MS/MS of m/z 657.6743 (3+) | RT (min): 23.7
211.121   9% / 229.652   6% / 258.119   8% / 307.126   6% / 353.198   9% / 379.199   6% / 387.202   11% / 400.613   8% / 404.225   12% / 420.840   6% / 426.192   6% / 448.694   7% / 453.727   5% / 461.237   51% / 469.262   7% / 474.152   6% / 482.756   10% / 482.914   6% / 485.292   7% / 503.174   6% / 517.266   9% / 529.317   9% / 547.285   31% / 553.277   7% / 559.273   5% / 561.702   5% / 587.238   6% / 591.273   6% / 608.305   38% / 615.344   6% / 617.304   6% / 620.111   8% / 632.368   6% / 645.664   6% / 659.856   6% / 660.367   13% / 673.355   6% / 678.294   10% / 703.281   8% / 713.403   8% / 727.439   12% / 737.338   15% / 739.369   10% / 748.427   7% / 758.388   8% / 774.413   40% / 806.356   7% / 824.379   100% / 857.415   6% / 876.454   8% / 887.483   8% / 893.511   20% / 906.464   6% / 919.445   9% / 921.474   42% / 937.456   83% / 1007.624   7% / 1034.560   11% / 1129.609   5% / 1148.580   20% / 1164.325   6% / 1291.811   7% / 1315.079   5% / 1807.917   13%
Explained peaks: y4 (461.237) | y5 (608.305) | y6 (737.338) | y7 (824.379) | y8 (937.456) | b5 (547.285) | b6 (660.367) | b7 (774.413) | b8 (921.474) | b9 (1034.560) | y5-NH3 (591.273) | y7-H2O (806.356) | y8-H2O (919.445) | y9-NH3++ (517.266) | b7-NH3++ (379.199) | b12-H2O++ (673.355) | b16-NH3 (1807.917)
Call: KEAAFINFLLSEFGQEK - 0.99
PTMs: none; Formula: C92H139N21O27; Calculated mass: 1970.0149 Da; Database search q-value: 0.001; Protein match: ABC-type transport system periplasmicsubstrate-binding protein (Probable substrate phosphate) (yqgG, Q9HML5); Protein's organism: Halobacterium salinarum

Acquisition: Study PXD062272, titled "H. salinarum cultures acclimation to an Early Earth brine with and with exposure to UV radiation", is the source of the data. Sample species: Halobacterium salinarum NRC-1. Sample details: strain: NRC-1; material: cell envelope extract; extract: cell envelope proteins, tryptic digest. The digest was prepared with trypsin. Mass spectrometer: maXis.